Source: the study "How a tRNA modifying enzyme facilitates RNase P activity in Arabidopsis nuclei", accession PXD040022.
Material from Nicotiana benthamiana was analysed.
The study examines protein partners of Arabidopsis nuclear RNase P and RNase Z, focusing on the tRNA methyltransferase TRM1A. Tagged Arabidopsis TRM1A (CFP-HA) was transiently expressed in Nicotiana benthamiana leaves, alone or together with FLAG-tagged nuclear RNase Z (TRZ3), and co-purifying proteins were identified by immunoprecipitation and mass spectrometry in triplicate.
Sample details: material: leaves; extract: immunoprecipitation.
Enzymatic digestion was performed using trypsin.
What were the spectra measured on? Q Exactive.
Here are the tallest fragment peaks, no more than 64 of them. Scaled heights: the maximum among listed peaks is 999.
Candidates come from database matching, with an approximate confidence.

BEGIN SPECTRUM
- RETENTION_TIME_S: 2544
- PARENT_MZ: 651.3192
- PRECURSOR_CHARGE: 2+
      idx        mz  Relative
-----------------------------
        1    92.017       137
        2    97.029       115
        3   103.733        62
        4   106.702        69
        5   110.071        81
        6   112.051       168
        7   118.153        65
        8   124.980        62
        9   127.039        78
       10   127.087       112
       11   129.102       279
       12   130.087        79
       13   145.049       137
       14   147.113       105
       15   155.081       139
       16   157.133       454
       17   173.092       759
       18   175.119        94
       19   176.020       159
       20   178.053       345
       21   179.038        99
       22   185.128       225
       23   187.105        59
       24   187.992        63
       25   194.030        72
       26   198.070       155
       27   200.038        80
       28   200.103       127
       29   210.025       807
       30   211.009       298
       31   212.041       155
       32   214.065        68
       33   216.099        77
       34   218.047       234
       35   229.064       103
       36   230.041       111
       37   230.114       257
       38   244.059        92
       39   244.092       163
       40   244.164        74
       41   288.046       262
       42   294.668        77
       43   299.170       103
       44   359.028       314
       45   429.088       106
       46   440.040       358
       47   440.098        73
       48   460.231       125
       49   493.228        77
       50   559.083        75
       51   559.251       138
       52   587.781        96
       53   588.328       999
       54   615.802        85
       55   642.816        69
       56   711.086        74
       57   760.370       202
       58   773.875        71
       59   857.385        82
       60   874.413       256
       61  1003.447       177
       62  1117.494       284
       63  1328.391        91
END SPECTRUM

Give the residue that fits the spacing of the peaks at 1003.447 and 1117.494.
That is a gap of 114.047, so it matches asparagine (N) (residue mass 114.043).

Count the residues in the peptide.
It contains 12 residues.

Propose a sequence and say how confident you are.
ALNENGDPMGRK
Confidence in the match: confident

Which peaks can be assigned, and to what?
147.113 y1, 588.328 y5, 760.370 y7, 874.413 y8, 1003.447 y9, 1117.494 y10, 559.251 y10^2, 615.802 y11^2, 185.128 b2, 299.170 b3, 129.102 y1-H2O, 130.087 y1-NH3, 857.385 y8-NH3, 493.228 y9-H2O^2, 157.133 a2, 642.816 precursor-NH3^2

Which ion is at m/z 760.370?
At m/z 760.370: y7, corresponding to the last 7 residues (GDPMGRK), charge 1+.

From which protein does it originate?
DNA-binding protein SMUBP-2 (LOC104222404, A0A1U7WBA4, Nicotiana sylvestris), residues 125 to 136; the same sequence is also encoded elsewhere (other genes: 2).